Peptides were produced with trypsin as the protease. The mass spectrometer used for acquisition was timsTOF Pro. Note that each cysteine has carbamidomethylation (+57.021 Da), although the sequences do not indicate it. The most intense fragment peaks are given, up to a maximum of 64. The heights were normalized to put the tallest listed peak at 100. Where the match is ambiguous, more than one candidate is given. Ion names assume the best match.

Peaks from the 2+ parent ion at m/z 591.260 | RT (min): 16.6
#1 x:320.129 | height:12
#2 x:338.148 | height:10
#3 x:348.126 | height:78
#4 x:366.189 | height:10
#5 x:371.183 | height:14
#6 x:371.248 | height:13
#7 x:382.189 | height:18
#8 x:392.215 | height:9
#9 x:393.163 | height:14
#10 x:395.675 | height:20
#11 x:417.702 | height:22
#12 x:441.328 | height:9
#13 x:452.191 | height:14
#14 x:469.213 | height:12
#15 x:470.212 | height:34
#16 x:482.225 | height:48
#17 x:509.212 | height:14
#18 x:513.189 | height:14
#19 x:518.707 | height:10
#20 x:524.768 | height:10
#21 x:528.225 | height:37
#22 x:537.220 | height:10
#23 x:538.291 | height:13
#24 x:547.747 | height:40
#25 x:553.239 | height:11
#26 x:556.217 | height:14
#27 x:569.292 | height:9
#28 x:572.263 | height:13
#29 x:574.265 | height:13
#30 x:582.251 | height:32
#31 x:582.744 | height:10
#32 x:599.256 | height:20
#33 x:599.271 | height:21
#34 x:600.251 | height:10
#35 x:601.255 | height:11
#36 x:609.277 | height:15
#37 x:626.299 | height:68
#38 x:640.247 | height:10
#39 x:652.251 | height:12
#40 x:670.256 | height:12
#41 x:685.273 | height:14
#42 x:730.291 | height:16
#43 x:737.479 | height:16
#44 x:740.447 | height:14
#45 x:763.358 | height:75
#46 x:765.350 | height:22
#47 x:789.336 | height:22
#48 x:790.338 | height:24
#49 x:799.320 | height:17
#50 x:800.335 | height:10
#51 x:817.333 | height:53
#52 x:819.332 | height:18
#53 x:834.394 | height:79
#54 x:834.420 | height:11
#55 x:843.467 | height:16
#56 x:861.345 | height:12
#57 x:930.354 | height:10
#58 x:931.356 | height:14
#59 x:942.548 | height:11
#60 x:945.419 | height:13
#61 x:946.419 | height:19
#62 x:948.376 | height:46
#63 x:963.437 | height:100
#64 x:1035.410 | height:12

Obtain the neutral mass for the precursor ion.
That works out to 1180.505 Da: (m/z − 1.00728) × 2.

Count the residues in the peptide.
Number of residues: 10.

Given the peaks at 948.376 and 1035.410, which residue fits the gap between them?
Taking the difference yields 87.034, in agreement with serine (S), residue mass 87.032.

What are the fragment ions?
626.299	y5
763.358	y6 +H
382.189	y6(2+)
834.394	y7 +A
417.702	y7(2+)
963.437	y8 +E
482.225	y8(2+)
547.747	y9(2+) +M
348.126	b3 +SME
556.217	b5 +AH
670.256	b6 +N
817.333	b7 +F
948.376	b8 +M
1035.410	b9 +S
609.277	y5-NH3
945.419	y8-H2O
946.419	y8-NH3
652.251	b6-H2O
799.320	b7-H2O
930.354	b8-H2O
931.356	b8-NH3
320.129	a3
528.225	a5
789.336	a7
582.251	p-H2O(2+)
582.744	p-NH3(2+)
338.148	int EAH
393.163	int NFM
452.191	int EAHN

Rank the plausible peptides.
{"SMEAHNFMSK": 0.99}

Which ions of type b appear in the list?
b3, b5, b6, b7, b8 and b9.